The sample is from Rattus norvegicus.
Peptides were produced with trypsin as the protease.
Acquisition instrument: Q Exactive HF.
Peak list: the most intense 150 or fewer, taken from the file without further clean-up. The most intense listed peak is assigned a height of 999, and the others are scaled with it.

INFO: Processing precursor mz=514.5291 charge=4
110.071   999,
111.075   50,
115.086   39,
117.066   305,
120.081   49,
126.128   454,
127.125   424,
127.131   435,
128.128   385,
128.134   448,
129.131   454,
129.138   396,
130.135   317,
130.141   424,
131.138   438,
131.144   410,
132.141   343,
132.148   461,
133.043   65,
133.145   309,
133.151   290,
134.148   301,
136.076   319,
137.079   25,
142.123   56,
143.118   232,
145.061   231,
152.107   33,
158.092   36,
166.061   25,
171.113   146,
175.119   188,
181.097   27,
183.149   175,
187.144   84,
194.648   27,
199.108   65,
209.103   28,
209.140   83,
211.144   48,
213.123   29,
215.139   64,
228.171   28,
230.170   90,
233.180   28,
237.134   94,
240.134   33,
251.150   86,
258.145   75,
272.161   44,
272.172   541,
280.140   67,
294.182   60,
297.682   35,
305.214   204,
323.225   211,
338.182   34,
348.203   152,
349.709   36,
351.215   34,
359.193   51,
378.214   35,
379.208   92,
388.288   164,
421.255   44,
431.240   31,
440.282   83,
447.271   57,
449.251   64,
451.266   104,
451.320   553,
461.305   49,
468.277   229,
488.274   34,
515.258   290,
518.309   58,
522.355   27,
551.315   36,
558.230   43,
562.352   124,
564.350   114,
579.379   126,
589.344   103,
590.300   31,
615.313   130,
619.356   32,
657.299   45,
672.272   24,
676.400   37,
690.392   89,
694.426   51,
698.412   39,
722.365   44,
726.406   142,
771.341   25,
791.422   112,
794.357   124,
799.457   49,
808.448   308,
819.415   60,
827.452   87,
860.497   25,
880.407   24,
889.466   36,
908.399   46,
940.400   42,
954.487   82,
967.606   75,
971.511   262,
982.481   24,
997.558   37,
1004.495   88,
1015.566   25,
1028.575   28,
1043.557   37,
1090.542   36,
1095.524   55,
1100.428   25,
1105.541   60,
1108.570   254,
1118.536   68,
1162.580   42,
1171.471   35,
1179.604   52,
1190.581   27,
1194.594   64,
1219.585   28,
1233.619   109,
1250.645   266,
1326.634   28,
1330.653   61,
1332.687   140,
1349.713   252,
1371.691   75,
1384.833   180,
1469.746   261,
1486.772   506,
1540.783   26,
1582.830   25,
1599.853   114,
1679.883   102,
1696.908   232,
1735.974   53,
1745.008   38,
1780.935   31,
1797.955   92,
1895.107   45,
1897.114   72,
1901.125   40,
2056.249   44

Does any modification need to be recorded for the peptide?
Yes. Modification entry: a TMTpro tag on K16.

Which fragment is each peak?
451.32 -> y1; 579.38 -> y2; 808.45 -> y4; 971.51 -> y5; 1108.57 -> y6; 1179.60 -> y7; 1250.65 -> y8; 1349.71 -> y9; 1486.77 -> y10; 1599.85 -> y11; 1696.91 -> y12; 1797.96 -> y13; 145.06 -> b2; 258.15 -> b3; 359.19 -> b4; 562.35 -> y2-NH3; 676.40 -> y3-NH3; 791.42 -> y4-NH3; 954.49 -> y5-NH3; 1162.58 -> y7-NH3; 1233.62 -> y8-NH3; 1332.69 -> y9-NH3; 1469.75 -> y10-NH3; 1582.83 -> y11-NH3; 1679.88 -> y12-NH3; 1780.94 -> y13-NH3; 240.13 -> b3-H2O; 551.32 -> b6-H2O; 117.07 -> a2; 143.12 -> internal GL-CO; 171.11 -> internal GL; 181.10 -> internal TP-H2O; 183.15 -> internal PL-CO; 187.14 -> internal LT-CO; 199.11 -> internal TP; 209.10 -> internal AH; 209.14 -> internal HV-CO; 211.14 -> internal PL; 215.14 -> internal LT; 237.13 -> internal HV; 251.15 -> internal LH; 272.16 -> internal GLT; 280.14 -> internal AAH; 348.20 -> internal PLH; 379.21 -> internal HVAA; 421.26 -> internal LHVA; 447.27 -> internal PLHV; 449.25 -> internal TPLH; 518.31 -> internal PLHVA; 589.34 -> internal PLHVAA; 110.07 -> immonium H; 136.08 -> immonium Y; 305.21 -> tag ion; 126.13 -> reporter ion; 127.13 -> reporter ion; 127.13 -> reporter ion; 128.13 -> reporter ion; 128.13 -> reporter ion; 129.13 -> reporter ion; 129.14 -> reporter ion; 130.14 -> reporter ion; 130.14 -> reporter ion; 131.14 -> reporter ion; 131.14 -> reporter ion; 132.14 -> reporter ion; 132.15 -> reporter ion; 133.15 -> reporter ion; 133.15 -> reporter ion; 134.15 -> reporter ion; 111.08 -> immonium H isotope; 137.08 -> immonium Y isotope

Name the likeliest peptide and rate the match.
- SGLTPLHVAAHYDNQK(+304.21) (confident)

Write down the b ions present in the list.
b2, b3 and b4.

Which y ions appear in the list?
y1, y2, y4, y5, y6, y7, y8, y9, y10, y11, y12 and y13.